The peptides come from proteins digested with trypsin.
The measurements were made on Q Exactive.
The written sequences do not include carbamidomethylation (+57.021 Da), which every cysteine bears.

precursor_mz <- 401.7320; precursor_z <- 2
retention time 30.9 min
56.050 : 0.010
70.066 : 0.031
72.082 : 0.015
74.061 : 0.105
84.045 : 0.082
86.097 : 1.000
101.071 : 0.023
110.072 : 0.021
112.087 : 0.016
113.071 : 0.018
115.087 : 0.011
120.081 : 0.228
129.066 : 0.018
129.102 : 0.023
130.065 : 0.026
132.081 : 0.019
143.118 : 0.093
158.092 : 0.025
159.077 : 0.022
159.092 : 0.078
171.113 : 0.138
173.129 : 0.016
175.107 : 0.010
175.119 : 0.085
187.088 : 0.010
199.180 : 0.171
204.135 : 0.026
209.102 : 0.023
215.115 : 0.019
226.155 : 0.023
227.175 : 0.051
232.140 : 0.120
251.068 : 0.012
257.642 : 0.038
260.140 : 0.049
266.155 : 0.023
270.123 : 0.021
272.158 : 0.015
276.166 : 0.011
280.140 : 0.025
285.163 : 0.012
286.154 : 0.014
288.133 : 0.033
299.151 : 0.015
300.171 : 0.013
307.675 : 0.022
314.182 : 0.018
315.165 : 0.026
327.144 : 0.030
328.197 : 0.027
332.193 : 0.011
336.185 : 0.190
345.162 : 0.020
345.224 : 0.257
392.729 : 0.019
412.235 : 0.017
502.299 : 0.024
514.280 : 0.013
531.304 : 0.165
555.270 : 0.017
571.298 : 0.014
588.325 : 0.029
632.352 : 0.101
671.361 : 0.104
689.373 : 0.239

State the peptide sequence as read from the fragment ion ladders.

The neutral mass of the precursor (m/z 401.7320, 2+) is 801.449 Da.

Beginning at water plus a proton (19.018), read the y ions from the C-terminus:
y1 175.119: +156.101 = R
y2 232.140: +57.021 = G
y3 345.224: +113.084 = L/I
y4 531.304: +186.080 = W
y5 632.352: +101.048 = T
y6 689.373: +57.021 = G
Last y ion to whole peptide (MH+): 113.08 = L/I

b ions, from the N-terminus, starting at a proton (1.007):
b2 171.113: +170.106 = a gap that could be A + V, or G + L/I
b3 272.158: +101.045 = T

Assigned peptide LGTWLGR, theoretical mass 801.450 Da. Telling L from I takes more than these masses.

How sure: 0.99
What each peak is:
74.06,Imm-T
86.10,Imm-L/I
112.09,Imm-R-NH3
143.12,a2
158.09,y1-NH3
159.08,int GT
159.09,Imm-W
171.11,b2
175.12,y1
215.12,y2-NH3
232.14,y2
257.64,y4-NH3^2+
260.14,int TW-CO
266.16,y4^2+
270.12,int TW-H2O
272.16,b3
288.13,int TW
300.17,int WL
307.68,y5-H2O^2+
328.20,y3-NH3
336.19,y6-H2O^2+
345.22,y3
392.73,p-H2O^2+
514.28,y4-NH3
531.30,y4
632.35,y5
671.36,y6-H2O
689.37,y6
Further peaks fit a co-eluting peptide: AHAAFGFGLQGK/3 at m/z 401.88, with y2 204.14, b2 209.10, b3 280.14, y3 332.19, y5 502.30, b6 555.27